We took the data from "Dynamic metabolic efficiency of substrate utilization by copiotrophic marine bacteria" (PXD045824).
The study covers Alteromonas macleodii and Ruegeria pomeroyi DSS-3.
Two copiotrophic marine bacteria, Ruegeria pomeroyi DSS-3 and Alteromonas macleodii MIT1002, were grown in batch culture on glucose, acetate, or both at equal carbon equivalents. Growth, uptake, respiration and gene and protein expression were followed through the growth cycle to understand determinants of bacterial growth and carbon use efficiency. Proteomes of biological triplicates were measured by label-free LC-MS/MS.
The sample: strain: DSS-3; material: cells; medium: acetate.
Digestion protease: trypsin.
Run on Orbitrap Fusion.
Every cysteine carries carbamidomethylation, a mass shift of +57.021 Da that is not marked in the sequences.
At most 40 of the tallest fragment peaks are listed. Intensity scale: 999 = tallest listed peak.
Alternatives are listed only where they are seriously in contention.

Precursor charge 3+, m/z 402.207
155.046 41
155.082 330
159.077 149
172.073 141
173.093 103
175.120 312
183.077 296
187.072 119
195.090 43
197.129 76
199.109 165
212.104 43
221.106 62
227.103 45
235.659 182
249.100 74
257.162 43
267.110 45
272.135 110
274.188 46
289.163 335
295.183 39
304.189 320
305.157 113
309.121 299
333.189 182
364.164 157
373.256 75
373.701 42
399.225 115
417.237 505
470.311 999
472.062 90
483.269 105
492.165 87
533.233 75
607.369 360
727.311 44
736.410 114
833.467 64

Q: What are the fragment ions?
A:
m/z 175.12: y1 +R
m/z 274.19: y2 +V
m/z 373.26: y3 +V
m/z 470.31: y4 +P
m/z 235.66: y4^2
m/z 607.37: y5 +H
m/z 304.19: y5^2
m/z 736.41: y6 +E
m/z 833.47: y7 +P
m/z 417.24: y7^2
m/z 257.16: y2-NH3
m/z 183.08: b2-H2O
m/z 173.09: a2
m/z 172.07: int(GN)
m/z 197.13: int(PV)
m/z 199.11: int(PE-CO)
m/z 212.10: int(NP)
m/z 227.10: int(PE)
m/z 249.10: int(EH-H2O)
m/z 267.11: int(EH)
m/z 364.16: int(PEH)

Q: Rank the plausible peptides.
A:
#1 EAGNPEHPVVR [secure, 99%]

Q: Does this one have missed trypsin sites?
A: Zero.

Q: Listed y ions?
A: y1, y2, y3, y4, y5, y6 and y7.